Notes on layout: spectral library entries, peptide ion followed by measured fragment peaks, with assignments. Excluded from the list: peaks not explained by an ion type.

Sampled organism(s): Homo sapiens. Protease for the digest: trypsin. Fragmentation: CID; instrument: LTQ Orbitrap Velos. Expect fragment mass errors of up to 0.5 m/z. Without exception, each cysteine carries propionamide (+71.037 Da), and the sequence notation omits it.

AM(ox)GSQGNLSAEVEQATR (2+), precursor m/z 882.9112
Mz 1275.89 Int 250 <y12 isotope>
Mz 1274.72 Int 338 <y12>
Mz 1161.66 Int 357 <b12>
Mz 1144.50 Int 128 <b12-H2O isotope>
Mz 1143.65 Int 203 <b12-H2O>
Mz 1103.81 Int 472 <y10>
Mz 1062.56 Int 221 <b11>
Mz 991.54 Int 518 <y9 isotope>
Mz 990.58 Int 999 <y9>
Mz 973.50 Int 235 <y9-NH3>
Mz 972.53 Int 121 <y9-H2O>
Mz 903.68 Int 334 <y8>
Mz 874.04 Int 167 <parent-H2O^2>
Mz 862.48 Int 273 <b9>
Mz 832.45 Int 445 <y7>
Mz 775.56 Int 164 <b8>
Mz 774.12 Int 184 <y15^2>
Mz 704.44 Int 155 <y6 isotope>
Mz 703.37 Int 717 <y6>
Mz 662.36 Int 139 <b7>
Mz 605.38 Int 190 <y5 isotope>
Mz 604.28 Int 624 <y5>
Mz 491.29 Int 183 <b5>
Mz 475.29 Int 250 <y4>
Mz 347.27 Int 235 <y3>
Chance of being right: 99%

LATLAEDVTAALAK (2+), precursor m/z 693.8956
Mz 1222.73 Int 42 <b13-H2O>
Mz 1202.88 Int 104 <y12>
Mz 1169.76 Int 47 <b12>
Mz 1101.66 Int 58 <y11>
Mz 1056.73 Int 52 <b11>
Mz 989.57 Int 231 <y10 isotope>
Mz 988.55 Int 659 <y10>
Mz 918.66 Int 228 <y9 isotope>
Mz 917.57 Int 692 <y9>
Mz 914.49 Int 54 <b9>
Mz 813.62 Int 57 <b8>
Mz 789.62 Int 91 <y8 isotope>
Mz 788.48 Int 287 <y8>
Mz 685.01 Int 999 <parent-H2O^2>
Mz 674.54 Int 68 <y7 isotope>
Mz 673.39 Int 152 <y7>
Mz 601.82 Int 274 <y12^2>
Mz 599.37 Int 105 <b6>
Mz 592.81 Int 223 <y12-H2O^2>
Mz 582.34 Int 48 <b6-H2O isotope>
Mz 581.31 Int 95 <b6-H2O>
Mz 574.30 Int 212 <y6>
Mz 551.44 Int 52 <y11^2>
Mz 473.26 Int 170 <y5>
Mz 470.25 Int 109 <b5>
Mz 452.25 Int 122 <b5-H2O>
Mz 442.22 Int 43 <a5>
Mz 402.40 Int 121 <y4>
Mz 399.20 Int 54 <b4>
Mz 381.14 Int 164 <b4-H2O>
Mz 371.29 Int 41 <a4>
Mz 331.40 Int 91 <y3>
Mz 286.08 Int 77 <b3>
Mz 268.24 Int 195 <b3-H2O>
Chance of being right: 99%